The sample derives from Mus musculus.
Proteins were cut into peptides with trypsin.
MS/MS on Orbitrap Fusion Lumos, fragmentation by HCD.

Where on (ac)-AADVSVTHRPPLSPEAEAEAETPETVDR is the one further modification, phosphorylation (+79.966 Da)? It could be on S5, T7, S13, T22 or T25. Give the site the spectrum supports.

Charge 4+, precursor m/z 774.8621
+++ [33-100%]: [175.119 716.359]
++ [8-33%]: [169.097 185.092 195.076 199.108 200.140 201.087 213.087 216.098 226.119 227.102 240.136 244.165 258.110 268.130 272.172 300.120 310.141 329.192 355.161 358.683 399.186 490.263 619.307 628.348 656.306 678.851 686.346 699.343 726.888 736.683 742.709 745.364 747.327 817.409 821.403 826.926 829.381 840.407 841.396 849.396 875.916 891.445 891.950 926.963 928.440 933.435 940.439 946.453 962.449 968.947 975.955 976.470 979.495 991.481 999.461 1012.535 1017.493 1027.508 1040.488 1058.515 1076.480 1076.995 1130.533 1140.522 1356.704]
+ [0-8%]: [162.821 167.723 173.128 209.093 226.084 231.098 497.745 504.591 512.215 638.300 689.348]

The modification is located at S13, i.e. (ac)-AADVSVTHRPPLS(ph)PEAEAEAETPETVDR. Judged by b_7 at 686.346 and b_9 at 979.495, the fit is to S13 and not to T7. What is seen for b_7 at 686.346 and b_9 at 979.495 fits S13 and does not fit S5. y_7 at 817.409, b_17++ at 940.439 and b_19++ at 1040.488 can be explained by S13 but not by T22.

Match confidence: 95%
Peak assignments: 175.119 (y_1), 185.092 (b_2), 199.108 (int TP), 201.087 (int EA), 209.093 (int PE-H2O), 213.087 (int ET-H2O), 227.102 (int PE), 231.098 (int ET), 300.120 (b_3), 358.683 (y_6++), 399.186 (b_4), 490.263 (y_4), 619.307 (y_5), 686.346 (b_7), 699.343 (y_6-NH3), 716.359 (y_6), 726.888 (b_14-H3PO4++), 817.409 (y_7), 826.926 (b_16-H3PO4++), 840.407 (b_15++), 875.916 (b_16++), 891.445 (b_17-H3PO4++), 926.963 (b_18-H3PO4++), 928.440 (y_8-H2O), 940.439 (b_17++), 946.453 (y_8), 975.955 (b_18++), 979.495 (b_9), 991.481 (b_19-H3PO4++), 999.461 (y_9-H2O), 1017.493 (y_9), 1040.488 (b_19++), 1140.522 (b_21++)